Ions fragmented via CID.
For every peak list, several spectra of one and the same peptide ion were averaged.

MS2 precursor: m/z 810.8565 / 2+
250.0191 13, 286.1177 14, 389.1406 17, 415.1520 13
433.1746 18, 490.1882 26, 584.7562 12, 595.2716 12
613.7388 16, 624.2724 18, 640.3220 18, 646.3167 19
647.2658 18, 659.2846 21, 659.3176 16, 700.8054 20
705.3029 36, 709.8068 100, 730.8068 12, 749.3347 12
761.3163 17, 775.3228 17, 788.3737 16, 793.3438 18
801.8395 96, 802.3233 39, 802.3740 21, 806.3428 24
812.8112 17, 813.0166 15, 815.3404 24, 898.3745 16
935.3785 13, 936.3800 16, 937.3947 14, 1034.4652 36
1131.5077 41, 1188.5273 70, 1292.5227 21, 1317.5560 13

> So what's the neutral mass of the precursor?
Applying (m/z − 1.00728) × 2 yields 1619.698 Da.

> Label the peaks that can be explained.
y6 = 705.3029, y7 = 806.3428, y8 = 935.3785, y9 = 1034.4652, y10 = 1131.5077, y11 = 1188.5273, y12 = 1317.5560, y12²⁺ = 659.2846, y13²⁺ = 709.8068, y14²⁺ = 775.3228, b4 = 433.1746, b5 = 490.1882, b8 = 815.3404, y13-H2O²⁺ = 700.8054, b3-H2O = 286.1177, b4-H2O = 415.1520, b9-H2O = 898.3745, prec-H2O²⁺ = 801.8395, prec-NH3²⁺ = 802.3233

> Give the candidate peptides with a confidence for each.
AMTEGPVETGEENEK
Conf.: firm
Other candidates: none close

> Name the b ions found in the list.
b4, b5 and b8.

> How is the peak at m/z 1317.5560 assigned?
Peak at m/z 1317.5560, assigned y12: the last 12 residues (EGPVETGEENEK), charge 1+.

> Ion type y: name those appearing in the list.
y6, y7, y8, y9, y10, y11, y12, y13 and y14.

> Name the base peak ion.
Identity of m/z 709.8068: y13²⁺ - the last 13 residues (TEGPVETGEENEK), charge 2+.